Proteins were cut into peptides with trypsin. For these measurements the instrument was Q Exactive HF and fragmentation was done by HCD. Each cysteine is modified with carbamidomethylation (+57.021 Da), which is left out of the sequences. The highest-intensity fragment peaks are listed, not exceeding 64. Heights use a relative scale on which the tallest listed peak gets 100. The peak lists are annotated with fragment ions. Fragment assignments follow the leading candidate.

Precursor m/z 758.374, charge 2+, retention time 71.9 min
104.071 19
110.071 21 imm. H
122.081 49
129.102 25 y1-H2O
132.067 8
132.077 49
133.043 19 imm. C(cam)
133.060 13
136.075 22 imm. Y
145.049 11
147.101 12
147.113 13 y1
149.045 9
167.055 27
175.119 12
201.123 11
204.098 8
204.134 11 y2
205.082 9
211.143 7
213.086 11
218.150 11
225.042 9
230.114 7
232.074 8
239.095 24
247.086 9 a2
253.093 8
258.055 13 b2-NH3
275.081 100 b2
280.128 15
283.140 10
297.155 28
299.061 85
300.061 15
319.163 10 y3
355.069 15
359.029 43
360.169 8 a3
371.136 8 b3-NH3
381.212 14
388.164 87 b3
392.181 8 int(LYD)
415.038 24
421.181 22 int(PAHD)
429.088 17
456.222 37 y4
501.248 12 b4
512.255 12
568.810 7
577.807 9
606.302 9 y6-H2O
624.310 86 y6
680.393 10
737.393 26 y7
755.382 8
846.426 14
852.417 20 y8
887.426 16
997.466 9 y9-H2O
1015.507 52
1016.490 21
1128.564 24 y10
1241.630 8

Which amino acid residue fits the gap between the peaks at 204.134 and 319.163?
A gap of 115.029 fits aspartate (D), residue mass 115.027.

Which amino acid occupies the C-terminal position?
K, lysine.

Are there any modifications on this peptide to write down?
No reportable modification.

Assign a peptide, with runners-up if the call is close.
NCLLYDIPAHDGK
Chance of being right: 90%
Next best: nothing close

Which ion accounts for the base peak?
It is b2 at m/z 275.081: the first 2 residues (NC), charge 1+.

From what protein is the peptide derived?
Ion transport domain-containing protein (CHLRE_02g112200v5, A0A2K3E314), residues 1088 to 1100.

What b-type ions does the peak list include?
b2, b3 and b4.